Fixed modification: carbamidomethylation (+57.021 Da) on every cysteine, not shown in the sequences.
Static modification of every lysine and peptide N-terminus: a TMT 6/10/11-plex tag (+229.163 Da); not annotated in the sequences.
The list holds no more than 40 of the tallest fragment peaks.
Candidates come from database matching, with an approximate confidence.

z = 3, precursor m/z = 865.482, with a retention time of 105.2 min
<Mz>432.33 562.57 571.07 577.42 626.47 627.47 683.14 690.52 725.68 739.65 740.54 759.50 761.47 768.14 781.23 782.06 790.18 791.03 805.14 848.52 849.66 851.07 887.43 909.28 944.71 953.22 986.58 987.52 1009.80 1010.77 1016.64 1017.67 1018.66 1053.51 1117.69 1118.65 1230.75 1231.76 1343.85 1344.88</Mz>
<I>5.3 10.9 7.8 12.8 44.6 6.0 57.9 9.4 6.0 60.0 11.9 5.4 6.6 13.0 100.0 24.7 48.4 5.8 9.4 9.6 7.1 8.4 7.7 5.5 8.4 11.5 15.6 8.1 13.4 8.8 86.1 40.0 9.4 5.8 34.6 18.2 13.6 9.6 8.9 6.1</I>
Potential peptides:
1) SDQQAQVHQLLTPASAISNK, almost certain, 99%
Mods: only the fixed ones
Formula: C106[13C]8H190N30[15N]2O36
Calculated monoisotopic mass: 2593.4230 Da
Cleavages seen: 14 of 19
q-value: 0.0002
Source protein: Trinucleotide repeat-containing gene 6A protein (TNRC6A, Q8NDV7)
Neutral mass: 2593.424 Da
Explained peaks: {"y3": 577.42, "y4": 690.52, "y5": 761.47, "y6": 848.52, "y8": 1016.64, "y9": 1117.69, "y10": 1230.75, "y11": 1343.85, "y13^2+": 805.14, "b2": 432.33, "b5": 759.50, "b6": 887.43, "b7": 986.58, "b8^2+": 562.57, "b9^2+": 626.47, "b10^2+": 683.14, "b11^2+": 739.65, "b12^2+": 790.18, "b16^2+": 953.22, "b17^2+": 1009.80, "b18^2+": 1053.51, "b12-H2O^2+": 781.23, "b7 isotope": 987.52, "y8 isotope": 1017.67, "y9 isotope": 1118.65, "y10 isotope": 1231.76, "y11 isotope": 1344.88}

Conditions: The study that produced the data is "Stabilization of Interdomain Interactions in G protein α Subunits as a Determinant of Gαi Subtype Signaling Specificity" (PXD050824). The analysed material came from Homo sapiens. Proteins were digested with trypsin. Note that the data were acquired on Orbitrap Fusion with CID fragmentation. MS2 resolution: low (0.5 m/z tolerance).